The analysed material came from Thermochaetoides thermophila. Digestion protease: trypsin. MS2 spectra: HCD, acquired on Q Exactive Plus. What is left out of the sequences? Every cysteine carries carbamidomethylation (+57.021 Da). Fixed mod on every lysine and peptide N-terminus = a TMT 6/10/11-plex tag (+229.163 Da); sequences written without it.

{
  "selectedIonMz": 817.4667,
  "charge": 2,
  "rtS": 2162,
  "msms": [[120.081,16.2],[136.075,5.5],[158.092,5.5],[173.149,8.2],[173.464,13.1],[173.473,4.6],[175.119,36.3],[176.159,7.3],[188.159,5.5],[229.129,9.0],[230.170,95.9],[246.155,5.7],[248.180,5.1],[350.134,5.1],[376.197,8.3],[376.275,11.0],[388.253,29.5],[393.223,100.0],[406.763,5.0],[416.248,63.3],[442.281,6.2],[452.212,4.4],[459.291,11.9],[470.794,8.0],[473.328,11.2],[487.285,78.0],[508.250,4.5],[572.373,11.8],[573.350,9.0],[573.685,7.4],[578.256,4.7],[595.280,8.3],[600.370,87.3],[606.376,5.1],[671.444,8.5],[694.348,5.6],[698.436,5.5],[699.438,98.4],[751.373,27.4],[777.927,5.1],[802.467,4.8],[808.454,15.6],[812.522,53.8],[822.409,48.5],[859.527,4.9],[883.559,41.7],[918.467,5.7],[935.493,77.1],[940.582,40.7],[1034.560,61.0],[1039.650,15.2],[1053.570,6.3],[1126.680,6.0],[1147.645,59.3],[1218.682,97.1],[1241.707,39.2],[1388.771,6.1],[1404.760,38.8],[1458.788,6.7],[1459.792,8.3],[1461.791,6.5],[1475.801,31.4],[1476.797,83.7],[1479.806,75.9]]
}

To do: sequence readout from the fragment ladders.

The precursor is at m/z 817.4667, its charge is 2+, and its neutral mass is 1632.919 Da.

y series from the C-terminal end, starting value H2O + H+ (19.018):
y1 175.119: +156.101 = R
y2 246.155: +71.036 = A
y3 393.223: +147.068 = F
y4 508.250: +115.027 = D
y5 595.280: +87.030 = S
y6 694.348: +99.068 = V
y7 751.373: +57.025 = G
y8 822.409: +71.036 = A
y9 935.493: +113.084 = L/I
y10 1034.560: +99.067 = V
y11 1147.645: +113.085 = L/I
y12 1218.682: +71.037 = A
MH+ minus the last y ion: 415.24 = W with the terminal +229.16

b ladder, starting at 1.007 for a proton, read from the N-terminus:
b1 416.248: +415.241 = W with the terminal +229.16
b2 487.285: +71.037 = A
b3 600.370: +113.085 = L/I
b4 699.438: +99.068 = V
b5 812.522: +113.084 = L/I
b6 883.559: +71.037 = A
b7 940.582: +57.023 = G
b8 1039.650: +99.068 = V
b9 1126.680: +87.030 = S
b10 1241.707: +115.027 = D
b11 1388.771: +147.064 = F
Last b ion to whole peptide (MH+, less water): 227.14 = a gap, perhaps A + R, or L/I + N, or Q + V

The assignment is WALVLAGVSDFAR, and calculation gives its mass as 1632.919 Da. The ladders do not distinguish L from I.

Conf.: 0.99
Ions assigned: 120.081 = imm(F); 158.092 = y1-NH3; 175.119 = y1; 229.129 = y2-NH3; 230.170 = tag ion; 246.155 = y2; 350.134 = SDF internal; 388.253 = a1; 393.223 = y3; 416.248 = b1; 459.291 = a2; 487.285 = b2; 508.250 = y4; 572.373 = a3; 578.256 = y5-NH3; 595.280 = y5; 600.370 = b3; 671.444 = a4; 694.348 = y6; 699.438 = b4; 751.373 = y7; 808.454 = prec-H2O^2; 812.522 = b5; 822.409 = y8; 883.559 = b6; 918.467 = y9-NH3; 935.493 = y9; 940.582 = b7; 1034.560 = y10; 1039.650 = b8; 1126.680 = b9; 1147.645 = y11; 1218.682 = y12; 1241.707 = b10; 1388.771 = b11